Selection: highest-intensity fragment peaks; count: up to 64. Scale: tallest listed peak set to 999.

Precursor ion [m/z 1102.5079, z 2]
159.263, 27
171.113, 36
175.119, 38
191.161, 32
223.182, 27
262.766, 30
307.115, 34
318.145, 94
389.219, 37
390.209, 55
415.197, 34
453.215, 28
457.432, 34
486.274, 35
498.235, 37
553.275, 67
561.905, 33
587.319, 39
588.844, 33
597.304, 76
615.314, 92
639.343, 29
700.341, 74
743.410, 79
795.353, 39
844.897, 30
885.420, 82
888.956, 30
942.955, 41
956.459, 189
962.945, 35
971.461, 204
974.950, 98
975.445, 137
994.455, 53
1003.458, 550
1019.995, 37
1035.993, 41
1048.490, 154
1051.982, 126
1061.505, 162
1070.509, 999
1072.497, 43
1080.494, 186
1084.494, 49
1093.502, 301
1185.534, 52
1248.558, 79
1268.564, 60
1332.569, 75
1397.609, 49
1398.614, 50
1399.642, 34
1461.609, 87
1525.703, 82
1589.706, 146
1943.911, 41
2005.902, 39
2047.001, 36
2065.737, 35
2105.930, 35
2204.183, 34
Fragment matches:
175.119,y1 +R
390.209,y3 +TN
553.275,y4 +Y
700.341,y5 +F
885.420,y7 +GQ
956.459,y8 +A
1185.534,y10 +ND
1332.569,y11 +M[Oxidation]
1461.609,y12 +E
1589.706,y13 +K
795.353,y13^2
844.897,y14^2 +V
974.950,y16^2 +PY
2005.902,y17 +G
1003.458,y17^2
1051.982,y18^2 +P
615.314,b6
743.410,b7 +K
1248.558,b11
1268.564,y11-CH4SO
1397.609,y12-CH4SO
1525.703,y13-CH4SO
942.955,y16-CH4SO^2
971.461,y17-CH4SO^2
994.455,y17-H2O^2
498.235,b5-H2O
597.304,b6-H2O
171.113,a2
587.319,a6
1070.509,precursor-CH4SO^2
1093.502,precursor-H2O^2
318.145,int(GPY)
415.197,int(PGPY)
975.445,y16^2+i
1398.614,y12-CH4SO+i
Suggested sequence: TPGPYVKEM[Oxidation]NDAGQFYTNR
ID confidence: 99%
Mods: oxidation on M9; Formula: C96H142N26O32S; Monoisotopic mass: 2203.0004 Da; Share of listed intensity explained: 76%; Bond coverage: 14 of 18; Protein: Adenylyl cyclase-associated protein (capt, Q9VPX6); Protein's organism: Drosophila melanogaster; Neutral mass: 2203.001 Da; Order not fixed by the main ion series: P4-Y5, N10-D11, G13-Q14, T17-N18

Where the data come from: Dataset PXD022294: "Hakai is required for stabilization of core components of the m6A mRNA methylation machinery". Organism(s): Drosophila melanogaster. Conditions of this sample: strain: S2R+; material: cells; genotype: control knockdown (lacZ dsRNA). Enzymatic digestion was performed using trypsin. The fragmentation method was HCD, and the measurements were made on Q Exactive Plus.